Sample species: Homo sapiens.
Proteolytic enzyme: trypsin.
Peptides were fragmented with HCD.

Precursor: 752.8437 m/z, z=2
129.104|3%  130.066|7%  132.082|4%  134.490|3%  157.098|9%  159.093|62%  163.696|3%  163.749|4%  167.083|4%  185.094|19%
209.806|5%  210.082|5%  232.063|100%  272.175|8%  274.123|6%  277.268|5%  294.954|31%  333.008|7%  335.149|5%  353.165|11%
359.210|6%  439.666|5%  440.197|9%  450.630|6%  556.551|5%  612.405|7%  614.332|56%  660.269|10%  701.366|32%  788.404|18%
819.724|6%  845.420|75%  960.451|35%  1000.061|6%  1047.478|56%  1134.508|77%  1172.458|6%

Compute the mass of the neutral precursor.
Result 1503.673 Da; calc: (m/z − 1.00728) × 2.

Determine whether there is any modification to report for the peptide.
Modifications to report: none.

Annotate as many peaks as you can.
272.175: y2
359.210: y3
614.332: y6
701.366: y7
788.404: y8
845.420: y9
960.451: y10
1047.478: y11
1134.508: y12
185.094: b2
660.269: b6
167.083: b2-H2O
353.165: b3-H2O
440.197: b4-H2O
157.098: a2
274.123: internal-SW
159.093: immonium W

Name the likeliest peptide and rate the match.
PSWSSDGSSPASSPR
Confidence in the match: confident, 99%

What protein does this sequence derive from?
Autophagy-related protein 9B (ATG9B, Q674R7), residues 877 to 891.